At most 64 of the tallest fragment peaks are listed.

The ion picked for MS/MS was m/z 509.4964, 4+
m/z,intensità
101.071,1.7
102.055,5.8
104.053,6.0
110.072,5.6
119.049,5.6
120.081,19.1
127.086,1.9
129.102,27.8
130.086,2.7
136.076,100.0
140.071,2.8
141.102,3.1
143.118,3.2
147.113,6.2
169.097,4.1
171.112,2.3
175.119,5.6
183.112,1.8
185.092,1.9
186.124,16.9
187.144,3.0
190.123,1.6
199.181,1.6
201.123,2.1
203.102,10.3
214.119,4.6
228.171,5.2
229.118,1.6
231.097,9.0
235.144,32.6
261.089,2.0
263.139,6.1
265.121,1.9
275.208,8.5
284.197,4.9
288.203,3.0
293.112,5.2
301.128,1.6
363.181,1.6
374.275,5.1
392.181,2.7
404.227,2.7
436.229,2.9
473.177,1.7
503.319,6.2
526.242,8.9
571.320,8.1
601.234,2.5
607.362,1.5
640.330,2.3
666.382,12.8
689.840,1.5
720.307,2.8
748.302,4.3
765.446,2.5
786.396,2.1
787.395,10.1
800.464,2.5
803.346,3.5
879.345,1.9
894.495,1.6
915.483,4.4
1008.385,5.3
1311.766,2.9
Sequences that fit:
1. YVGDYHQFMEVYEVKK (prob. 0.99)
PTMs: none; Elemental formula: C95H135N21O27S; Monoisotopic mass: 2033.9557 Da; Error: +0.4 ppm; Intensity explained: 63%; Backbone bonds with an ion: 8 of 15; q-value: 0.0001; Source protein: Uncharacterized ABC transporter ATP-binding protein YfmM (yfmM, O34512); Location: 240-255; Precursor neutral mass: 2033.956 Da
Interpreted peaks:
101.071: imm(Q)
102.055: imm(E)
104.053: imm(M)
110.072: imm(H)
120.081: imm(F)
129.102: y1-H2O
130.086: y1-NH3
136.076: imm(Y)
147.113: y1
201.123: internal-EV-CO
228.171: internal-VK
229.118: internal-EV
235.144: a2
261.089: internal-ME
263.139: b2
275.208: y2
293.112: internal-YE
301.128: internal-YH
374.275: y3
392.181: internal-EVY
473.177: internal-GDYH
503.319: y4
666.382: y5
765.446: y6
894.495: y7

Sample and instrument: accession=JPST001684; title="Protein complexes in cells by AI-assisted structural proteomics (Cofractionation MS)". The sample originates from Bacillus subtilis subsp. subtilis str. 168. Recorded for this sample: strain: 168. Enzyme used for proteolysis: trypsin. These spectra were measured on Q Exactive.